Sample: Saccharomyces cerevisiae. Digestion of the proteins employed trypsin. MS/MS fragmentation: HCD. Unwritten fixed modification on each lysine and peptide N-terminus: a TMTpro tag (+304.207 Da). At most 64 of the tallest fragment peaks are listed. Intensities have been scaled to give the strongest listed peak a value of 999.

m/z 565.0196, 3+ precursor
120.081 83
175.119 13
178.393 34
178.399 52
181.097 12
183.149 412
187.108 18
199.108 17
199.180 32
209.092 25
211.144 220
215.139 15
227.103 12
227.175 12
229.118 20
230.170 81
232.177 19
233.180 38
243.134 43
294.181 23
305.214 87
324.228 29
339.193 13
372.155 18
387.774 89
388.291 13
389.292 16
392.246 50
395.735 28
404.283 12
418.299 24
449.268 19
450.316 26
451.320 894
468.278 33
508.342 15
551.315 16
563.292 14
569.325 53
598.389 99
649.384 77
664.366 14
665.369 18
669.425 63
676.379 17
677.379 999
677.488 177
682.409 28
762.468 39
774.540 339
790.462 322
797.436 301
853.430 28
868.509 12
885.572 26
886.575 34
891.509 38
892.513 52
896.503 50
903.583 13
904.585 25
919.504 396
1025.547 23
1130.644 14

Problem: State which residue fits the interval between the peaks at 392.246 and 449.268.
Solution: The two peaks differ by 57.022; this matches glycine (G), residue mass 57.021.

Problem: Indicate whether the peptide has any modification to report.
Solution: Nope.

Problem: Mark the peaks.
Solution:
mz,ion
451.320,y1 +K
677.488,y3 +LL
774.540,y4 +P
387.774,y4++
903.583,y5 +E
392.246,b1 +S
449.268,b2 +G
677.379,b4 +DI
790.462,b5 +I
919.504,b6 +E
885.572,y5-H2O
649.384,a4
762.468,a5
891.509,a6
183.149,internal-PL-CO
199.108,internal-EP-CO
199.180,internal-II-CO
209.092,internal-EP-H2O
211.144,internal-PL
215.139,internal-IE-CO
227.103,internal-EP
227.175,internal-II
229.118,internal-DI
243.134,internal-IE
324.228,internal-PLL
305.214,tag ion

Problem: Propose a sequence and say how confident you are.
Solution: SGDIIEPLLK, 0.99

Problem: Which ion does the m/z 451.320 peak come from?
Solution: At m/z 451.320 the ion is y1, which denotes the last residue (K), charge 1+.

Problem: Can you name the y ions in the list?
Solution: y1, y3, y4 and y5.